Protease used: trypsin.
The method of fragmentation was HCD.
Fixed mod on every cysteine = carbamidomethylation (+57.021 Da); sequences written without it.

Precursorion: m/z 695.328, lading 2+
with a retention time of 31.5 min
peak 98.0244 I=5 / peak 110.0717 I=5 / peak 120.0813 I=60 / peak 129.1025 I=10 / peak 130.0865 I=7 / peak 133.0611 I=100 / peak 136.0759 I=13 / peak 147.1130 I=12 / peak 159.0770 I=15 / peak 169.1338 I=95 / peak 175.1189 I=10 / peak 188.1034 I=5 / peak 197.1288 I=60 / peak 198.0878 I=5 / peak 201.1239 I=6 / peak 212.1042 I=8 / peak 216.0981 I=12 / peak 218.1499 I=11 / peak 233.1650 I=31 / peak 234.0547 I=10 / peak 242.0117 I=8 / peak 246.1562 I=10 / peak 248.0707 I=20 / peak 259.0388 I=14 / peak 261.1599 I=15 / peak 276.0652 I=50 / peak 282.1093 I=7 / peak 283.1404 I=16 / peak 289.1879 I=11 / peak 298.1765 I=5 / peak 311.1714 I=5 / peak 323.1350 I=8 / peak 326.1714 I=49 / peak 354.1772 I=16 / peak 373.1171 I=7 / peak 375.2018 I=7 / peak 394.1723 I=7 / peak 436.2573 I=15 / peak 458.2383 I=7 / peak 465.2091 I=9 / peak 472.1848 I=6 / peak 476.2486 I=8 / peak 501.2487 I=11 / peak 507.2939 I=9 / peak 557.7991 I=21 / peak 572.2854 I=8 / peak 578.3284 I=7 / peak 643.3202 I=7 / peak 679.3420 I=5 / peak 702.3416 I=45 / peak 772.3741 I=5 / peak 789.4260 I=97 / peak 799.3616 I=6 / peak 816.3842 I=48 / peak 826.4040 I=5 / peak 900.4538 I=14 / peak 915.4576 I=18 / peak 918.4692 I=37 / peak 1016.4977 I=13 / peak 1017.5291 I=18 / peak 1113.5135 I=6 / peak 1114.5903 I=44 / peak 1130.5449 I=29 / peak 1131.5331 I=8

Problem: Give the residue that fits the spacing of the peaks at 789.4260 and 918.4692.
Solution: The match is glutamate (E): gap 129.0432, residue mass 129.0426.

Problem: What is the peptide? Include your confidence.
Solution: DCPVEPNAAFAAK (almost certain)

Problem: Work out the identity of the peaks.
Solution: 147.1130 (y1), 218.1499 (y2), 289.1879 (y3), 436.2573 (y4), 507.2939 (y5), 578.3284 (y6), 789.4260 (y8), 918.4692 (y9), 1017.5291 (y10), 1114.5903 (y11), 557.7991 (y11^2), 276.0652 (b2), 373.1171 (b3), 472.1848 (b4), 129.1025 (y1-H2O), 130.0865 (y1-NH3), 201.1239 (y2-NH3), 900.4538 (y9-H2O), 248.0707 (a2), 283.1404 (int PNA), 326.1714 (int PVE), 354.1772 (int PNAA), 501.2487 (int PNAAF), 572.2854 (int PNAAFA), 120.0813 (imm F)

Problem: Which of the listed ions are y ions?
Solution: y1, y2, y3, y4, y5, y6, y8, y9, y10 and y11.

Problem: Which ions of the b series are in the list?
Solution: b2, b3 and b4.

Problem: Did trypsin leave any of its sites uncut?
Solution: No missed sites.